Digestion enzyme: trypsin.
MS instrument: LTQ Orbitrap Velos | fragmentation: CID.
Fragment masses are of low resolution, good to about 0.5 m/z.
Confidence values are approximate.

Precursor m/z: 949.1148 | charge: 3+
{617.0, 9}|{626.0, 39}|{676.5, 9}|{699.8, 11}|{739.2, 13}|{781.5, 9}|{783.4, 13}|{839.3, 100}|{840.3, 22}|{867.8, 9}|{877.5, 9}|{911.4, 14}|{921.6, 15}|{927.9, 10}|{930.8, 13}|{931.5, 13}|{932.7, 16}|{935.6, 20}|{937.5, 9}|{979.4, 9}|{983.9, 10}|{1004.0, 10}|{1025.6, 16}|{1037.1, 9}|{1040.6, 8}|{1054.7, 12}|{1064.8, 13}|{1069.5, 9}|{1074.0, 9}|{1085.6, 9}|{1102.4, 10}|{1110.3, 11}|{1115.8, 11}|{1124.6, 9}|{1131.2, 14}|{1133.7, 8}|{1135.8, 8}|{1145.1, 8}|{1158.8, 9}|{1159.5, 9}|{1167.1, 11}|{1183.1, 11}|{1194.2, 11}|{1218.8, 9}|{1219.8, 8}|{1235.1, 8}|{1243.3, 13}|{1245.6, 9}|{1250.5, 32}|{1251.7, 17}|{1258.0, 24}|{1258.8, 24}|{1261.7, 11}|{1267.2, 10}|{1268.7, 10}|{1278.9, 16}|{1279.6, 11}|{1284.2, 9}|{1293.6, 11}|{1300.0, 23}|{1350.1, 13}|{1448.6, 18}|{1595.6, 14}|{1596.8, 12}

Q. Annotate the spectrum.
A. 626.0 -> y10++; 676.5 -> y6; 699.8 -> y11++; 839.3 -> y7; 840.3 -> y7 M+1; 1004.0 -> b16++; 1025.6 -> y8; 1085.6 -> b17++; 1115.8 -> y18++; 1243.3 -> b20++; 1250.5 -> y10; 1350.1 -> b22++; 1448.6 -> b12; 1595.6 -> b13; 1596.8 -> b13 M+1

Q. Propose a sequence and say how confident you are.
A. [Gln->pyro-Glu]-QFVEEITKMEDDFPQWYTDVITK
Est. probability: 0.99

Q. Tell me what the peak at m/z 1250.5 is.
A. m/z 1250.5 corresponds to y10, i.e. the last 10 residues (PQWYTDVITK), charge 1+.